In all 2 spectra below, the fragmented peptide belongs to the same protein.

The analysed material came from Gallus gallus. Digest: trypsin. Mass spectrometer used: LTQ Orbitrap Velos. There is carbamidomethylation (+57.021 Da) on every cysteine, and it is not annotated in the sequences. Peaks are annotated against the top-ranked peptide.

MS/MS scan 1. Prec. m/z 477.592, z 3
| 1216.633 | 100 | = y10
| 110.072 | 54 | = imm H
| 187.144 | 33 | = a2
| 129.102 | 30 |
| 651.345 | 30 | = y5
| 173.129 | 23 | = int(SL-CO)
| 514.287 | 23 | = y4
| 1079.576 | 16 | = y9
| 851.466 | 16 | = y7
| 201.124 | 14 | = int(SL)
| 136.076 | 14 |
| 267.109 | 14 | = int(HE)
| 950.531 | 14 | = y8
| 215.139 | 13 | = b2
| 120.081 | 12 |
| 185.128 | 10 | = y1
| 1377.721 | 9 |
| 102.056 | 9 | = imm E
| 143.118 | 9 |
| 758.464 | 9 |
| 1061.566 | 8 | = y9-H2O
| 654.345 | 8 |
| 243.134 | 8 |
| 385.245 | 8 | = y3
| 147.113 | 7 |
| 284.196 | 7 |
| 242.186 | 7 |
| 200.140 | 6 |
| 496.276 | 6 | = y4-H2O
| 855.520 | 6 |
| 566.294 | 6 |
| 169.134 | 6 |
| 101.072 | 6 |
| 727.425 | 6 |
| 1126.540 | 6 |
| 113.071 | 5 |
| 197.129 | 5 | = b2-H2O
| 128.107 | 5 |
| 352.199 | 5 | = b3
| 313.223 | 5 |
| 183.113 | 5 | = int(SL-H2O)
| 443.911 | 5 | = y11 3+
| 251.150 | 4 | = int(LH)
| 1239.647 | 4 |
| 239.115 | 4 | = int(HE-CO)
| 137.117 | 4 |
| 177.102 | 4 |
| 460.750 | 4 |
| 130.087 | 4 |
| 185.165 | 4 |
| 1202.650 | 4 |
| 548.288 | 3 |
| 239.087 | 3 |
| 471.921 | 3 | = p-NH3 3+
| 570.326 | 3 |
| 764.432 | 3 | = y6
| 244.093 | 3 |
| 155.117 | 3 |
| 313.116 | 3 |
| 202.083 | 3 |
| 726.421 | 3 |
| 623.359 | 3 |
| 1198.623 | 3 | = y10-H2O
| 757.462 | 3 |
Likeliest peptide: TLHEVSLHESIR(+10.01)
ID confidence: 0.99

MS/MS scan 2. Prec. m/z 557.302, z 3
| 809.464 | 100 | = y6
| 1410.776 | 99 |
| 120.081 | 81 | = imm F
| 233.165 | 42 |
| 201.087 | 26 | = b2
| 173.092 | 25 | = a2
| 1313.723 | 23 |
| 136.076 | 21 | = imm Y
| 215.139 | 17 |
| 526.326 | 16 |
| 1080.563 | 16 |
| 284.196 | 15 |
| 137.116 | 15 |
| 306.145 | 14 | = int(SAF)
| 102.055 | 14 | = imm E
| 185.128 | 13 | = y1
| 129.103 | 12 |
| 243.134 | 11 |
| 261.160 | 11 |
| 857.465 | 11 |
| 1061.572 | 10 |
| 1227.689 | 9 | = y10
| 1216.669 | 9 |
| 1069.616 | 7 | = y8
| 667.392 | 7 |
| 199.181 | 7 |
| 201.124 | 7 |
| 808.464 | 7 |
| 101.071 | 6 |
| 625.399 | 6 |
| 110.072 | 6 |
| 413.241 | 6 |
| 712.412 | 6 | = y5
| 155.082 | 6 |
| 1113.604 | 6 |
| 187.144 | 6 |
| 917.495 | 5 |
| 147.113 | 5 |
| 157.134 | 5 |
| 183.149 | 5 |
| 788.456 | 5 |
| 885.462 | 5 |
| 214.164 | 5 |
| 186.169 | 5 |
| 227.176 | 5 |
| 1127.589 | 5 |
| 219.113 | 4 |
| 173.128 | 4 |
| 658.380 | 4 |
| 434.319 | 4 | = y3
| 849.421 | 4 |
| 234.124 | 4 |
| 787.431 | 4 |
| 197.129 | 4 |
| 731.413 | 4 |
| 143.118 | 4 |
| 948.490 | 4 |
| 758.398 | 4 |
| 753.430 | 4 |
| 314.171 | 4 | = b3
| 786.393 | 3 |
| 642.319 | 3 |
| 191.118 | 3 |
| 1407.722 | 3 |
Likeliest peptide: AELESAFIPYDLK(+8.01)R(+10.01)
ID confidence: 0.99

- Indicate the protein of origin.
  RNA cytidine acetyltransferase (NAT10, A0A8V1A820).

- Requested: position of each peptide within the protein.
  TLHEVSLHESIR (459-470), AELESAFIPYDLKR (810-823).

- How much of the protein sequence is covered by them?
  They cover 3% of the protein, 26 of its 1019 residues.